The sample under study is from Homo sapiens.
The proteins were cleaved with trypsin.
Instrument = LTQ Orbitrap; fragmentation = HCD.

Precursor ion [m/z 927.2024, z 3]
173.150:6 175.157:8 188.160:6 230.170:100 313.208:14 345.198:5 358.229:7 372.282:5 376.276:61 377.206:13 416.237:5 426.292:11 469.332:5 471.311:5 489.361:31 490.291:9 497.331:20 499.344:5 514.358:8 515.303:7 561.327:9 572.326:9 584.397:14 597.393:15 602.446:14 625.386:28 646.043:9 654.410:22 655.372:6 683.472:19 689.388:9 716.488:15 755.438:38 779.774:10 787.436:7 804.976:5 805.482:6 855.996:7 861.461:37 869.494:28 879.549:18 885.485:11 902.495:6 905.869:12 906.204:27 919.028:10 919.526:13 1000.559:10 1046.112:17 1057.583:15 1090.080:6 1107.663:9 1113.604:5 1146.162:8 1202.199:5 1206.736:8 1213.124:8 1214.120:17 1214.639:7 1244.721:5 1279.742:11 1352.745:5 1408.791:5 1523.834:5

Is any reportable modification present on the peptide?
Yes, the peptide is modified: a TMT 6/10/11-plex tag on the N-terminus, oxidation on M1, a TMT 6/10/11-plex tag on K7 and a TMT 6/10/11-plex tag on K18.

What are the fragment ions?
whole tag (230.170); y1 (376.276); b1 (377.206); b2-CH4SO (426.292); y2 (489.361); b2 (490.291); b3-CH4SO (497.331); b3 (561.327); y3 (602.446); b4-CH4SO (625.386); b4 (689.388); y4 (716.488); b10²⁺ (787.436); y5 (879.549); internal-PLK[TMT6plex]DSD (885.485); precursor-CH4SO³⁺ (905.869); precursor-CH4SO³⁺ iso1 (906.204); y14²⁺ (1046.112); y7 (1107.663); y17²⁺ (1202.199); y8 (1206.736); y10 (1408.791)

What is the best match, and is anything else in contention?
[TMT6plex]-M[Oxidation]LAQPLK[TMT6plex]DSDVEVYNIIK[TMT6plex] 0.99

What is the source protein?
Serine hydroxymethyltransferase, cytosolic (SHMT1, P34896), residues 21 to 38.